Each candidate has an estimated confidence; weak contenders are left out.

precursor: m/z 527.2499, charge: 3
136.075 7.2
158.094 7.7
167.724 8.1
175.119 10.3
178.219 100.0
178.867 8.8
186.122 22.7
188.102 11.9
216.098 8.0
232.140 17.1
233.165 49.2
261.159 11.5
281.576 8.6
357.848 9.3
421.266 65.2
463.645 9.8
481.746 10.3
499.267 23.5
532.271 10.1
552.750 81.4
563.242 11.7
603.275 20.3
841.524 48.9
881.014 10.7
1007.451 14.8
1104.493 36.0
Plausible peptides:
- FLNTPSDK(gg)SEDGR | 99%
Modifications: a diglycine remnant of ubiquitin on K8 | Chemical formula: C65H102N20O26 | Calculated mass: 1578.7274 Da | Bond coverage: 6 of 12 | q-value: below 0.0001 | Protein: Transmembrane protein 70, mitochondrial (TMEM70, Q9BUB7) | Location: 81-93 | Organism: Homo sapiens | Residues the ladder does not order: F1-L2, P5-K8, S9-D11
Fragment assignments: {"y1": 175.119, "y2": 232.140, "y5": 563.242, "y9": 1104.493, "y9 2+": 552.750, "y10 2+": 603.275, "b2": 261.159, "y1-NH3": 158.094, "a2": 233.165, "NT-CO internal": 188.102, "NT internal": 216.098}

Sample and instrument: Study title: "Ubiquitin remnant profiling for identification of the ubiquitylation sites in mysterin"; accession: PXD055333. The sample was obtained from Homo sapiens. The sample: strain: HEK293T; material: cells; genotype: mysterin RING finger mutant (H4014N) overexpression; extract: K-ε-GG ubiquitin remnant peptide enrichment. Proteolysis was carried out with trypsin. Mass spectrometer: Orbitrap Fusion Lumos. Fragmentation method: HCD.